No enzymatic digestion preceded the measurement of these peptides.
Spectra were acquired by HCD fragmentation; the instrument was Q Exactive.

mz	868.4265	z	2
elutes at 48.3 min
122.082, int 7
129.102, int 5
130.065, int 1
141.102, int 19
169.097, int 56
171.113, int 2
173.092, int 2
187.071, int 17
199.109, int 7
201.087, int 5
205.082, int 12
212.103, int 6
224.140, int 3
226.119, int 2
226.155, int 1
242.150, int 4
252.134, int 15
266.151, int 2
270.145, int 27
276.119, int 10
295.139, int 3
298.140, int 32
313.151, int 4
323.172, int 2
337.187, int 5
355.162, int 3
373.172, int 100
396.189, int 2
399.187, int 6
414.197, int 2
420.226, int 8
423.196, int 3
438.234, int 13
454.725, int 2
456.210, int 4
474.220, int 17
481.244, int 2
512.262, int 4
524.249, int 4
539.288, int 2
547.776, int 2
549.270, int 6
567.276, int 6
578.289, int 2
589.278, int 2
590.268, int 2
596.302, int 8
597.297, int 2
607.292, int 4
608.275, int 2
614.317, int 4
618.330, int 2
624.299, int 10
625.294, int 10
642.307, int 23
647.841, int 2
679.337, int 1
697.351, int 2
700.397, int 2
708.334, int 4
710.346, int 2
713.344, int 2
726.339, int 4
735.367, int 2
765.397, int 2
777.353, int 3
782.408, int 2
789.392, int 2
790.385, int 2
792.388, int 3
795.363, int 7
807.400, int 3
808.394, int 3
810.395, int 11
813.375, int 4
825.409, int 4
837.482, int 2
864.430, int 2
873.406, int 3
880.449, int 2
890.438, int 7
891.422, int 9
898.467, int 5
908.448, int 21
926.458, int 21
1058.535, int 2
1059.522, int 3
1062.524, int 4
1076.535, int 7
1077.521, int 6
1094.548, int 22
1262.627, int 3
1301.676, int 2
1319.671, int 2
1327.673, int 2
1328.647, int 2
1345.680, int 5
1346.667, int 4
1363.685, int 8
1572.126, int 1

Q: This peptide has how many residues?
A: 18 amino acid residues.

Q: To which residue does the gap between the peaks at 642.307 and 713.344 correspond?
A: Taking the difference yields 71.037, in agreement with alanine (A), residue mass 71.037.

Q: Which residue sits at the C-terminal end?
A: Residue: glycine (G).

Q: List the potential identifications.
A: TPNPNTTSLPAPATPAEG
Probability: 99%

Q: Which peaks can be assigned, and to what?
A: {"205.08": "y2", "276.12": "y3", "373.17": "y4", "474.22": "y5", "642.31": "y7", "713.34": "y8", "810.40": "y9", "199.11": "b2", "313.15": "b3", "524.25": "b5", "625.29": "b6", "726.34": "b7", "813.38": "b8", "926.46": "b9", "1094.55": "b11", "1262.63": "b13", "1363.69": "b14", "187.07": "y2-H2O", "355.16": "y4-H2O", "456.21": "y5-H2O", "624.30": "y7-H2O", "792.39": "y9-H2O", "295.14": "b3-H2O", "608.28": "b6-NH3", "708.33": "b7-H2O", "795.36": "b8-H2O", "908.45": "b9-H2O", "1076.54": "b11-H2O", "1077.52": "b11-NH3", "1345.68": "b14-H2O", "1346.67": "b14-NH3", "171.11": "a2", "597.30": "a6", "898.47": "a9", "141.10": "internal-PA-CO", "169.10": "internal-PA", "173.09": "internal-AT", "201.09": "internal-AE", "212.10": "internal-PN", "252.13": "internal-PAT-H2O", "266.15": "internal-PAP", "270.15": "internal-PAT", "298.14": "internal-PAE", "337.19": "internal-PAPA", "399.19": "internal-TPAE", "414.20": "internal-PNTT", "423.20": "internal-PNPN", "438.23": "internal-PAPAT", "567.28": "internal-PATPAE", "614.32": "internal-PNTTSL"}

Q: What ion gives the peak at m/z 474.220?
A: Ion y5 is the peak at m/z 474.220: the last 5 residues (TPAEG), charge 1+.

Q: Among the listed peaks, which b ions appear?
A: b2, b3, b5, b6, b7, b8, b9, b11, b13 and b14.